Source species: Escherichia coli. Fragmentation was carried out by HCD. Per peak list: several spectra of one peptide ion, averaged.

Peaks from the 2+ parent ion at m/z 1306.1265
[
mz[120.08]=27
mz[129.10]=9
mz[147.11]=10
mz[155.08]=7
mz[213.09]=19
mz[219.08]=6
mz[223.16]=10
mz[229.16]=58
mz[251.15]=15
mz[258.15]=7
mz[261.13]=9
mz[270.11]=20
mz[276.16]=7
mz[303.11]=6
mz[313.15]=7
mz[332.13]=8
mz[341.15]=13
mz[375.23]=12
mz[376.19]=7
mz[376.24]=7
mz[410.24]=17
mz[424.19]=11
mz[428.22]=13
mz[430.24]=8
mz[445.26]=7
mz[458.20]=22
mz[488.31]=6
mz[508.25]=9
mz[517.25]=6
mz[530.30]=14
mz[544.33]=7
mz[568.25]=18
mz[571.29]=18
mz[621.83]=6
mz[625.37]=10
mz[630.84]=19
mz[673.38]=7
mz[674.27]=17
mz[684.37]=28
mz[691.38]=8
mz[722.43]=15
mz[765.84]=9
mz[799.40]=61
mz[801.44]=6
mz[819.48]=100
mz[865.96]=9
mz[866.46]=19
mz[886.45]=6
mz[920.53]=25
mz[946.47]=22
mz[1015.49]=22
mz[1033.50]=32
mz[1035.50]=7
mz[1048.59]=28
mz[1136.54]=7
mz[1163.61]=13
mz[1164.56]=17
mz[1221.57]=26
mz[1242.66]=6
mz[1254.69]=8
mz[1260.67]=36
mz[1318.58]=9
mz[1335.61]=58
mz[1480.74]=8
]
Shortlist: {"RGEDIIDFSMGNP[+15.9949]DGATPPHIVEK": 0.70, "RGEDIIDFSM[+15.9949]GNPDGATPPHIVEK": 0.30}
Protein match: Glutamate-pyruvate aminotransferase AlaC (alaC, P77434)
Annotated peaks (first sequence): 120.08 (immonium F), 129.10 (y1-H2O), 147.11 (y1), 219.08 (internal-SM), 223.16 (internal-HI-CO), 251.15 (internal-HI), 258.15 (y2-H2O), 276.16 (y2), 303.11 (internal-MGN), 375.23 (y3), 376.19 (internal-IDF), 445.26 (internal-PPHI), 458.20 (b4), 488.31 (y4), 544.33 (internal-PPHIV), 571.29 (b5), 625.37 (y5), 673.38 (internal-PPHIVE), 684.37 (b6), 722.43 (y6), 799.40 (b7), 819.48 (y7), 920.53 (y8), 946.47 (b8), 1015.49 (b9-H2O), 1033.50 (b9), 1048.59 (y10), 1163.61 (y11), 1221.57 (b11), 1318.58 (b12-NH3), 1335.61 (b12)